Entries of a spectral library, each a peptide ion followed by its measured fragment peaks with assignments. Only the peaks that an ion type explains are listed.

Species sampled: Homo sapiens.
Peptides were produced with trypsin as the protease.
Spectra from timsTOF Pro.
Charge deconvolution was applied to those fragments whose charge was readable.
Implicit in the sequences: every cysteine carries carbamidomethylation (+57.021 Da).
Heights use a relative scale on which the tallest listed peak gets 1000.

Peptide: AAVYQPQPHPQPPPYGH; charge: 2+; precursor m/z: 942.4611
242.1472:26(b3) 377.2203:11(a4) 405.2148:37(b4) 473.2116:38(y4) 515.2509:24(y9^2)
533.2714:50(b5) 555.2703:23(y10-NH3^2) 570.2710:83(y5) 649.3134:26(b12-NH3^2) 667.3228:135(y6)
685.3433:30(internal PQPHPQ) 706.3655:11(b13^2) 758.3798:11(b7) 892.4362:28(y8) 933.9374:15(parent-NH3^2)
1126.5388:31(y10) 1217.6110:27(b11) 1351.6556:105(y12) 1352.6647:108(y12 13C) 1883.9207:1000(parent)
Probability: 0.99